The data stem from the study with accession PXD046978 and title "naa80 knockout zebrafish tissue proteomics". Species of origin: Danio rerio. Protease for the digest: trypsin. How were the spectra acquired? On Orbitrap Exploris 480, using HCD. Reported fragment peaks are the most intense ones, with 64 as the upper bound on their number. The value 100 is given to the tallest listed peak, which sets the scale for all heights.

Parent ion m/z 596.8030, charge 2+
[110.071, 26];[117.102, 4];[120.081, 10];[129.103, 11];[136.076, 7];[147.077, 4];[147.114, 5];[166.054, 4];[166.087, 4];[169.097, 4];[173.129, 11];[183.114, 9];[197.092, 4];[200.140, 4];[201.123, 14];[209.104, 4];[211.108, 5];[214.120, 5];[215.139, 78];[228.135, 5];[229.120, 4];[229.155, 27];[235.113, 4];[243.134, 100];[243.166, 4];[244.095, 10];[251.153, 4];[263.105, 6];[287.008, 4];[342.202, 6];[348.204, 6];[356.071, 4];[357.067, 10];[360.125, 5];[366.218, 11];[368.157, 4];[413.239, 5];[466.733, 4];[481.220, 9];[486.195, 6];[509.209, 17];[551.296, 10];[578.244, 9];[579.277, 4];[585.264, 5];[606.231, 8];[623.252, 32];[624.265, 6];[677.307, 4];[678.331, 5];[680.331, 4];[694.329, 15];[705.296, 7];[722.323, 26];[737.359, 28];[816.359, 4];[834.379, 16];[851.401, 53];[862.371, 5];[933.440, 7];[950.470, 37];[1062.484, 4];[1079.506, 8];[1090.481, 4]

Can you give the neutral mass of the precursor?
1191.591 Da, which is the difference m/z − 1.00728 multiplied by 2.

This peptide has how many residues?
It has 11 residues.

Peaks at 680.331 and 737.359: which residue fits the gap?
Difference 57.028, in line with glycine (G) (residue mass 57.021).

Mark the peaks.
y2+ at 229.155, y3+ at 366.218, y5+ at 551.296, y6+ at 680.331, y7+ at 737.359, y8+ at 851.401, y9+ at 950.470, y10+ at 1079.506, b2+ at 243.134, b3+ at 342.202, y3-H2O+ at 348.204, y8-NH3+ at 834.379, y9-NH3+ at 933.440, y9-H2O++ at 466.733, y10-NH3+ at 1062.484, a2+ at 215.139, internal-EV-CO at 201.123, internal-AH at 209.104, internal-EV-H2O at 211.108, internal-VN at 214.120, internal-EV at 229.120, internal-EN at 244.095, H immonium at 110.071

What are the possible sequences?
LEVNGENAHPL (0.99)

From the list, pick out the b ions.
b2 and b3.

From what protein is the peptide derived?
Glutathione peroxidase (gpx1a, A0A8M1N370), residues 106 to 116.